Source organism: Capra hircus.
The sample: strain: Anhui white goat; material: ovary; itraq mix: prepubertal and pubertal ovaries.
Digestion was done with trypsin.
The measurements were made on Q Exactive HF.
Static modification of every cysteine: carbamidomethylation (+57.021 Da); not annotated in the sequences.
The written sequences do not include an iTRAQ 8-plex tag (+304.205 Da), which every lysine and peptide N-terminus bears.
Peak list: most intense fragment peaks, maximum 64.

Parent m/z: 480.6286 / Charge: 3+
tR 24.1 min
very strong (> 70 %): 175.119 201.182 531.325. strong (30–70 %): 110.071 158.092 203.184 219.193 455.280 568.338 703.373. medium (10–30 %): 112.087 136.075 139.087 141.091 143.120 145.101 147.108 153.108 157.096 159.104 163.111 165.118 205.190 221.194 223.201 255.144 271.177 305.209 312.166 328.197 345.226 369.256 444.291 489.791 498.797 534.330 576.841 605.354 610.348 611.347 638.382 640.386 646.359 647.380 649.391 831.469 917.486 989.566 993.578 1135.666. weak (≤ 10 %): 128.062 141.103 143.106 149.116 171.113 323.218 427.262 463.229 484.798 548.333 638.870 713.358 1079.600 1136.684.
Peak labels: 112.087 -> imm(R-NH3), 157.096 -> internal VG, 158.092 -> y(1)-NH3, 171.113 -> internal GL, 175.119 -> y(1), 271.177 -> y(2)-NH3, 328.197 -> y(3)-NH3, 345.226 -> y(3), 369.256 -> b(1)^2, 427.262 -> y(4)-NH3, 444.291 -> y(4), 455.280 -> b(3)^2, 489.791 -> b(4)-H2O^2, 498.797 -> b(4)^2, 531.325 -> y(5), 548.333 -> b(5)^2, 568.338 -> b(6)-NH3^2, 576.841 -> b(6)^2, 646.359 -> y(6), 703.373 -> y(7), 1135.666 -> b(6)-NH3
Suggested sequence: KGDSVGLR
Probability correct: 99%
Mods: only the fixed ones
Molecular formula: C48[13C]14H110N18[15N]2O18
Intensity explained: 46%
Bond coverage: 7 of 7
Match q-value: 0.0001
Observed mass: 1438.864 Da
Order not fixed by the main ion series: none